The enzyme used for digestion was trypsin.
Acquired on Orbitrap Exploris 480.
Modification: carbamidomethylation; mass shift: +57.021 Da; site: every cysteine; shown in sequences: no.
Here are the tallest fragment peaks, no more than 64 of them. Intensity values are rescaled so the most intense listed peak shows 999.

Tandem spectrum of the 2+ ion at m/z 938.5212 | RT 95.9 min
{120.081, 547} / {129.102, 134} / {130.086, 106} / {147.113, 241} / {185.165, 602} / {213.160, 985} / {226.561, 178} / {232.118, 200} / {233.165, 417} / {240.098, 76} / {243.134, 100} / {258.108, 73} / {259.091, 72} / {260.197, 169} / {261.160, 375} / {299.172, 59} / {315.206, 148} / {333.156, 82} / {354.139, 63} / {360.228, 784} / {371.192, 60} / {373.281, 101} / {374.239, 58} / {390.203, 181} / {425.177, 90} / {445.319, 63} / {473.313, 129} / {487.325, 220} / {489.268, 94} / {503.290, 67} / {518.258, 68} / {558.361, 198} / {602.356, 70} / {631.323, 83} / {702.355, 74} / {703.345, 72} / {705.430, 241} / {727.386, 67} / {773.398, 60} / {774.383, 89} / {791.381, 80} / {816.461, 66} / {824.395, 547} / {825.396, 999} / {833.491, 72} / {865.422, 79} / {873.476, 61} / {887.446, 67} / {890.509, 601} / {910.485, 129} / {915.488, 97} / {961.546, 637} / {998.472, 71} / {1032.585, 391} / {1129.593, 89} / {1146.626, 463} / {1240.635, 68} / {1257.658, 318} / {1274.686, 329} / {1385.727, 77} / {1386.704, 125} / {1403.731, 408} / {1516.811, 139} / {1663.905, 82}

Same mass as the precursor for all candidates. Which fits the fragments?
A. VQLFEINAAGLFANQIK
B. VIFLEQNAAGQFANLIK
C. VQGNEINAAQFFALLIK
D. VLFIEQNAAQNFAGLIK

Option B: VIFLEQNAAGQFANLIK. Looking at matched b and y ions, we get 8 for A, 19 for B, 3 for C and 17 for D.

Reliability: almost certain
Annotation:
ion	m/z
F immonium	120.08
y1-18	129.10
y1-17	130.09
y1	147.11
a2	185.17
b2	213.16
internal-IF-28	233.17
internal-EQ-18	240.10
internal-LE	243.13
internal-EQ	258.11
y2	260.20
internal-IF	261.16
internal-ANL	299.17
internal-GQF	333.16
b3	360.23
internal-LEQ	371.19
y3	373.28
internal-FLE	390.20
a4	445.32
b4	473.31
y4	487.33
internal-IFLE	503.29
internal-FLEQ	518.26
y5	558.36
b5	602.36
y6	705.43
y7-17	816.46
y7	833.49
y8-17	873.48
y8	890.51
b8	915.49
y9	961.55
y10	1032.59
y11-17	1129.59
y11	1146.63
y12-17	1257.66
y12	1274.69
y13-18	1385.73
y13-17	1386.70
y13	1403.73
y14	1516.81